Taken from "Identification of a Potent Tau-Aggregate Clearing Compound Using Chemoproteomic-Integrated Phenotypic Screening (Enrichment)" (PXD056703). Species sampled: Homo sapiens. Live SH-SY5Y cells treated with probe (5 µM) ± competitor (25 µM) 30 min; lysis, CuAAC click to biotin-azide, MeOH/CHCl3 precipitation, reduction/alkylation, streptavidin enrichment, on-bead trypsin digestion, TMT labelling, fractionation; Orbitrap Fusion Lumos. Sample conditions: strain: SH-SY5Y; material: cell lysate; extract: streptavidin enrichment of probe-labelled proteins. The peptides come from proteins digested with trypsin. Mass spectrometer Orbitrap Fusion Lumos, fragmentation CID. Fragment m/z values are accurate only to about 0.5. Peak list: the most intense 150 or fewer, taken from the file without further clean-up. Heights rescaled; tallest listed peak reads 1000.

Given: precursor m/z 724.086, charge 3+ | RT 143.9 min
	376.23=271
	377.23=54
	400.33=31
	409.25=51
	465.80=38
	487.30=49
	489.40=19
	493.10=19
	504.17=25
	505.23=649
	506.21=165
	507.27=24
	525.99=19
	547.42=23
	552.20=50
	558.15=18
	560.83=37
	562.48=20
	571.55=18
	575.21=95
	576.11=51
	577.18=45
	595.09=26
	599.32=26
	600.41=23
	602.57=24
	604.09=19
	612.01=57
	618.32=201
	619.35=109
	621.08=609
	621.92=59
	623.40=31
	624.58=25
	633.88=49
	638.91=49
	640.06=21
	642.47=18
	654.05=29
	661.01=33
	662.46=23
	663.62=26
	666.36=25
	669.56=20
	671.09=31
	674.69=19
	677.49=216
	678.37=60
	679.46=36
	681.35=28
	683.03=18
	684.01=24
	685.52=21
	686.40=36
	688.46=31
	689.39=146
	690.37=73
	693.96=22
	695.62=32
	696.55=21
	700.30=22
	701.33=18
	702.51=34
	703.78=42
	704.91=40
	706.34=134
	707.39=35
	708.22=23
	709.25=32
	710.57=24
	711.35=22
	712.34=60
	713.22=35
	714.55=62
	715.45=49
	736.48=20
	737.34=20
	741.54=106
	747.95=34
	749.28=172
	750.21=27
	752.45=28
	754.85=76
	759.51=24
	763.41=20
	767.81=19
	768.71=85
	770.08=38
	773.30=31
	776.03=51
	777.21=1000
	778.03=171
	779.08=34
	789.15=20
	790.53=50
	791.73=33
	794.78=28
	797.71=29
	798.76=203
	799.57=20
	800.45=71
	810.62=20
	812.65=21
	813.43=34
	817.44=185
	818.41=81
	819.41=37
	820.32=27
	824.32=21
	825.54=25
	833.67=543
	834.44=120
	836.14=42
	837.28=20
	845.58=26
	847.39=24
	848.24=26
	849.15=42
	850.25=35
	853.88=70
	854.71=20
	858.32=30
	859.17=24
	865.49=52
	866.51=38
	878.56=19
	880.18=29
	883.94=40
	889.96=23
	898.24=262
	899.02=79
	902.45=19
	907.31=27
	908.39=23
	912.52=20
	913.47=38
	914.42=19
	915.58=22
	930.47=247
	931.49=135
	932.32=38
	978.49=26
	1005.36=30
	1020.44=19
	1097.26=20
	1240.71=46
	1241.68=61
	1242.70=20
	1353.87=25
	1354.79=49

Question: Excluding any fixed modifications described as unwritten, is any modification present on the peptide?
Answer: Yes. On the peptide: a TMT 6/10/11-plex tag on K17.

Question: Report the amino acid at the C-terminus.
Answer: Residue: lysine (K).

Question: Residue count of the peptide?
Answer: The peptide has 17 residues.

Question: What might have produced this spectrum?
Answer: LYQGINQLPNVIQALEK(tmt), secure

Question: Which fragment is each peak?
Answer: {"376.23": "y1", "487.30": "y2-H2O", "505.23": "y2", "506.21": "y2 isotope", "575.21": "b5", "618.32": "y3", "621.08": "y9 2+ or b11 2+", "677.49": "y10 2+ or b12 2+", "689.39": "y4", "690.37": "y4 isotope", "741.54": "y11 2+ or b13 2+", "777.21": "b14 2+", "798.76": "y12 2+", "817.44": "y5", "818.41": "y5 isotope", "833.67": "b15 2+", "898.24": "b16 2+", "930.47": "b8 or y6"}

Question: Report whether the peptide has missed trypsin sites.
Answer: None present.

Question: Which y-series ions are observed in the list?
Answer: y1, y2, y3, y4, y5 and y12.

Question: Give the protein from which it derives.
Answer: DNA mismatch repair protein Msh2 (MSH2, P43246), residues 407 to 423.

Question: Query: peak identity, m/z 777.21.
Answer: For m/z 777.21, the assignment is b14 2+: the first 14 residues (LYQGINQLPNVIQA), charge 2+.